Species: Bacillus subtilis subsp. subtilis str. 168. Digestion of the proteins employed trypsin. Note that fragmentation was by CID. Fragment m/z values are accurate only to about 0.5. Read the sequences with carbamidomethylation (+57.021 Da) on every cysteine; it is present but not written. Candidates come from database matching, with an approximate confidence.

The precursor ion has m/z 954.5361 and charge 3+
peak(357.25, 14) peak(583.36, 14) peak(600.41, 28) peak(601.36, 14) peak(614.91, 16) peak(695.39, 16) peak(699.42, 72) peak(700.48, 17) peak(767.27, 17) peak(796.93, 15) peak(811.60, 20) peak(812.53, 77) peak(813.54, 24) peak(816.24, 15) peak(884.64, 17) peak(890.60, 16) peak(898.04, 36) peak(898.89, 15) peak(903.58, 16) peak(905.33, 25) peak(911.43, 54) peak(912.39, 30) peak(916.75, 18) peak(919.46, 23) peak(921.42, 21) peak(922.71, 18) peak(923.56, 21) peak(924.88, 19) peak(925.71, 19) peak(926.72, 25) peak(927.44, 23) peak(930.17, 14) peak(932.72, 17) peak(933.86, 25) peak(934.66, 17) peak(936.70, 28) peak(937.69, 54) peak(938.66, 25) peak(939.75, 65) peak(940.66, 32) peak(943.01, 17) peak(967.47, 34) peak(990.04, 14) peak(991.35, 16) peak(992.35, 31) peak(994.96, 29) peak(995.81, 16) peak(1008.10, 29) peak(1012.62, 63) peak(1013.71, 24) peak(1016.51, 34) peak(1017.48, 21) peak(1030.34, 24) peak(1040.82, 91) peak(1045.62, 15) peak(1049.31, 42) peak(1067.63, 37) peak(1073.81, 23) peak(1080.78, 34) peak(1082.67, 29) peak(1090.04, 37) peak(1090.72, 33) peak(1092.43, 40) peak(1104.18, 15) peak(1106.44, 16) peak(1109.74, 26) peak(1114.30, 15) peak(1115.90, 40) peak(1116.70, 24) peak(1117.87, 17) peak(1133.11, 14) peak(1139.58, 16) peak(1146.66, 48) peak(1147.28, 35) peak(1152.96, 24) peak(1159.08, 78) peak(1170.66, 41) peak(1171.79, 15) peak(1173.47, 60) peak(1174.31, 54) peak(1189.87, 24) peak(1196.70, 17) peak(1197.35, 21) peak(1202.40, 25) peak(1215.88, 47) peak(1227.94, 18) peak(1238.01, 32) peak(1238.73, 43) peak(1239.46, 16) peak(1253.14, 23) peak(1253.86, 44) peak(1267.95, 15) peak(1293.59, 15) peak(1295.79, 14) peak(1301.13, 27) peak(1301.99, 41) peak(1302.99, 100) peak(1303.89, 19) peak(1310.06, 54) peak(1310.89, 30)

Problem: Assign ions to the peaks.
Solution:
ion	m/z
y(3)	357.25
y(5)	600.41
y(5) isotope	601.36
b(6)-H2O	695.39
y(6)	699.42
y(6) isotope	700.48
y(7)	812.53
y(7) isotope	813.54
y(16)++	898.04
y(8)	911.43
y(8) isotope	912.39
b(16)++	925.71
y(9)	1012.62
y(9) isotope	1013.71
b(9)	1067.63
b(10)-H2O	1146.66
y(21)++	1196.70
y(22)++ or b(22)++	1253.14
y(23)++ or b(23)++	1310.06

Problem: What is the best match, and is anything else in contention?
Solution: QDLIDQLLKPEVQESLTVLVDQLPK
ID confidence: 0.99

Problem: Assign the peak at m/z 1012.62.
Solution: The signal at m/z 1012.62 corresponds to y(9), namely the last 9 residues (TVLVDQLPK), charge 1+.

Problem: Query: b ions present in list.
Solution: b9 and b16.

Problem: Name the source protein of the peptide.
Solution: Uncharacterized protein YjlC (yjlC, O34633), residues 17 to 41.